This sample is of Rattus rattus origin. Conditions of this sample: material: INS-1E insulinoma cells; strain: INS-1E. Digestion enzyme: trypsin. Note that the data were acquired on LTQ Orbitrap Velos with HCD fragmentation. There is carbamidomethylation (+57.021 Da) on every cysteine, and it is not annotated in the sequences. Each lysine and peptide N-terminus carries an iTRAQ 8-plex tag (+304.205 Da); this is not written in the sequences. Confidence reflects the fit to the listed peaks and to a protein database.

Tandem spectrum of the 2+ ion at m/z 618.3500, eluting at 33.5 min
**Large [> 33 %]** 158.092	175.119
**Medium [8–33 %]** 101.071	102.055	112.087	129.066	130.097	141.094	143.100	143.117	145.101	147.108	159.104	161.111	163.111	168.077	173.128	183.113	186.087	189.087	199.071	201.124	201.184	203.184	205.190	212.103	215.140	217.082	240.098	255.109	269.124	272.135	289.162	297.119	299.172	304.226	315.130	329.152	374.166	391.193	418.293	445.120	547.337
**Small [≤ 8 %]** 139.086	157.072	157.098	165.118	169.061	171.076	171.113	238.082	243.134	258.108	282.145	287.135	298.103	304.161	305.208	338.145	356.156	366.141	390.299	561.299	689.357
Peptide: LEQGLSER
Estimated confidence: fairly high, 95%
PTMs: only the fixed ones | Precursor error: +2.4 ppm | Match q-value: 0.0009 | Source protein: E3 ubiquitin-protein ligase LRSAM1 (Lrsam1, A0A8I6AEY5) | Position in protein: 306-313 | Measured neutral mass: 1234.685 Da
Peak labels:
175.119	y1
304.161	y2
391.193	y3
561.299	y5
689.357	y6
418.293	b1
547.337	b2
158.092	y1-NH3
287.135	y2-NH3
374.166	y3-NH3
390.299	a1
297.119	int(EQG-H2O)
299.172	int(QGL)
315.130	int(EQG)
101.071	Imm-Q
102.055	Imm-E
112.087	Imm-R-NH3
305.208	cleaved tag